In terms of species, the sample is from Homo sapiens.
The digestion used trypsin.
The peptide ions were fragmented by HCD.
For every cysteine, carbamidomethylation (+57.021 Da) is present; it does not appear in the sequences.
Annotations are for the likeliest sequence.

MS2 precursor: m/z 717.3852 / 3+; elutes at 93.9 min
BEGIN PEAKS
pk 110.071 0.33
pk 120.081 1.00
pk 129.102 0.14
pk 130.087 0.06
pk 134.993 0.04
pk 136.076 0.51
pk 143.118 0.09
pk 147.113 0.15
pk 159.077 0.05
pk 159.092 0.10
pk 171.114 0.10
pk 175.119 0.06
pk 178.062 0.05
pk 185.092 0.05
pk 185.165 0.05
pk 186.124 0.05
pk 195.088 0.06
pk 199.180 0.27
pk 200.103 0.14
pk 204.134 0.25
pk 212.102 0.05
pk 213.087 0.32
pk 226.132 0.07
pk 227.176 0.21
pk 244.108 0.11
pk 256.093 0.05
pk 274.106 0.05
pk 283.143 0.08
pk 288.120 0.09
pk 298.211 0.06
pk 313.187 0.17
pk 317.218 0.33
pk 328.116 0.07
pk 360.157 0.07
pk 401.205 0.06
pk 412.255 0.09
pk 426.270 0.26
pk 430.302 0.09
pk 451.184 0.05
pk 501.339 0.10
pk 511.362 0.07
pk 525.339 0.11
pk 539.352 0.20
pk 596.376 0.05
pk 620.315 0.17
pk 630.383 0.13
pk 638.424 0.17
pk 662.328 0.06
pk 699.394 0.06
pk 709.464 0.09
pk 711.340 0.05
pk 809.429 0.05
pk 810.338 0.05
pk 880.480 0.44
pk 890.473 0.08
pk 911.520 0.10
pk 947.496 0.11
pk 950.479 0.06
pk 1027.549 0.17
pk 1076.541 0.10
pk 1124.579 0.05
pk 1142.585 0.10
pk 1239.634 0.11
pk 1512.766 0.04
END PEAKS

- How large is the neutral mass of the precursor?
  Using (m/z − 1.00728) × 3, the mass is 2149.134 Da.

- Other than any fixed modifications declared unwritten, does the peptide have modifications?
  No, nothing to report.

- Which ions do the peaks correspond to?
  * 147.113 = y1
* 204.134 = y2
* 317.218 = y3
* 430.302 = y4
* 501.339 = y5
* 630.383 = y6
* 880.480 = y8
* 1027.549 = y9
* 1142.585 = y10
* 1239.634 = y11
* 620.315 = y11^2
* 227.176 = b2
* 298.211 = b3
* 426.270 = b4
* 539.352 = b5
* 638.424 = b6
* 709.464 = b7
* 911.520 = b9
* 129.102 = y1-H2O
* 130.087 = y1-NH3
* 186.124 = y2-H2O
* 699.394 = y7-H2O
* 199.180 = a2
* 511.362 = a5
* 143.118 = int. VA-CO
* 159.077 = int. AS
* 171.114 = int. VA
* 185.092 = int. DP-CO
* 200.103 = int. AQ
* 213.087 = int. DP
* 256.093 = int. ASD-H2O
* 274.106 = int. ASD
* 288.120 = int. SEA
* 313.187 = int. IAQ
* 328.116 = int. DPD
* 360.157 = int. PDF
* 401.205 = int. SEAI
* 412.255 = int. AQIV
* 451.184 = int. YSEA
* 120.081 = immonium F
* 136.076 = immonium Y

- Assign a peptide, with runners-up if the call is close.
  LIAQIVASDPDFYSEAILGK
Estimated probability: 0.99
Lower-ranked matches: -

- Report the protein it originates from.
  Ubiquitin thioesterase OTU1 (YOD1, Q5VVQ6), residues 185 to 204.